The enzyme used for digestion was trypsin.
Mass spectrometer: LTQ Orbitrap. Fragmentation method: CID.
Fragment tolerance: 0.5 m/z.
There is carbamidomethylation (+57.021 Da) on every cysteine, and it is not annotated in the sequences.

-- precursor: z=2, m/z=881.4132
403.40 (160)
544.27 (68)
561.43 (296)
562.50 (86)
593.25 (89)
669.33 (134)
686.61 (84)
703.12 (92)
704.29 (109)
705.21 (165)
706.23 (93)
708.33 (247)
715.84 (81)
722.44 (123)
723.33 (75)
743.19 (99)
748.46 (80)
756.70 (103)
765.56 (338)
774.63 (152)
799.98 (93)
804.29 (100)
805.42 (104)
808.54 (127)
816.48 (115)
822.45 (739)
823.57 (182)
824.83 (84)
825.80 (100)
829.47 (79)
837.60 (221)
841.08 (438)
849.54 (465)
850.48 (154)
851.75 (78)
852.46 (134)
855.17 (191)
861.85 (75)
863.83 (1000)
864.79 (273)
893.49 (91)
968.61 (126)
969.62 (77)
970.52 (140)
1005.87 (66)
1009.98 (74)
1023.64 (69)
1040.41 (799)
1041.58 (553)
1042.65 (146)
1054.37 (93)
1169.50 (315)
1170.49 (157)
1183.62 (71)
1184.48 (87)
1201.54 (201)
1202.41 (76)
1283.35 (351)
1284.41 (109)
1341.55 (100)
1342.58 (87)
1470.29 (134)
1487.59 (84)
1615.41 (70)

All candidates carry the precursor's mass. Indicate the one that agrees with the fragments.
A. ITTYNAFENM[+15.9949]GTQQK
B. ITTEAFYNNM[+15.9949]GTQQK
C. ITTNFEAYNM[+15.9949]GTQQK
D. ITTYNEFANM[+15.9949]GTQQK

Option D: ITTYNEFANM[+15.9949]GTQQK. Matched b and y ions by option: 14 for A, 11 for B, 13 for C and 17 for D.

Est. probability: 99%
Fragment annotation: 403.40 [y3], 544.27 [y5-NH3], 561.43 [y5], 562.50 [y5+i], 593.25 [b5], 704.29 [b6-H2O], 705.21 [b6-NH3], 706.23 [b6-NH3+i], 708.33 [y6], 722.44 [b6], 723.33 [b6+i], 765.56 [y13-H2O²⁺], 774.63 [y13²⁺], 804.29 [y7-H2O], 805.42 [y7-NH3], 822.45 [y7], 823.57 [y7+i], 824.83 [y14²⁺], 852.46 [b7-NH3], 893.49 [y8], 1023.64 [y9-NH3], 1040.41 [y9], 1041.58 [y9+i], 1054.37 [b9], 1169.50 [y10], 1170.49 [y10+i], 1183.62 [b10-H2O], 1184.48 [b10-NH3], 1201.54 [b10], 1202.41 [b10+i], 1283.35 [y11], 1284.41 [y11+i], 1341.55 [b12-H2O], 1487.59 [b13]